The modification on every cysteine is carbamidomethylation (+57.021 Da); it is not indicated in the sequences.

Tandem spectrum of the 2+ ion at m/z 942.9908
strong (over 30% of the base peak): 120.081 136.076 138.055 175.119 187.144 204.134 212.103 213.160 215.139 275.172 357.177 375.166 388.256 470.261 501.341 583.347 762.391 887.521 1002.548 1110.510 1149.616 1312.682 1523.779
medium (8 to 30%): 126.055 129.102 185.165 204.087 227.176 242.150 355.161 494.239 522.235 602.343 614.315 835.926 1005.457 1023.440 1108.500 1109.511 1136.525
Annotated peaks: 204.134 (y2 +GK), 275.172 (y3 +A), 388.256 (y4 +I), 501.341 (y5 +I), 887.521 (y9), 1002.548 (y10 +N(deam)), 1149.616 (y11 +F), 1312.682 (y12 +Y), 1523.779 (y14 +PN), 762.391 (y14++), 835.926 (y15++ +F), 215.139 (b2 +TL), 129.102 (y1-H2O), 187.144 (a2), 212.103 (int. PN), 227.176 (int. II), 242.150 (int. IAG), 375.166 (int. PNY), 522.235 (int. FPNY), 120.081 (Imm-F), 136.076 (Imm-Y)
Call: TLFPNYFN(deam)GSEIIIAGK
Conf.: firm, 99%
Monoisotopic mass: 1883.9669 Da
Precursor mass error: +0.1 ppm
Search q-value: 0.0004
Protein: Inter-alpha-trypsin inhibitor heavy chain H5 (ITIH5, Q86UX2)
Location: 501-517
Taxon: Homo sapiens
Measured neutral mass: 1883.967 Da

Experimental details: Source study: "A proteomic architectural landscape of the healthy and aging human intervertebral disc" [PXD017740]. Sample species: Homo sapiens. The peptides come from proteins digested with trypsin. The instrument in this experiment was Orbitrap Fusion Lumos; ions were fragmented by HCD.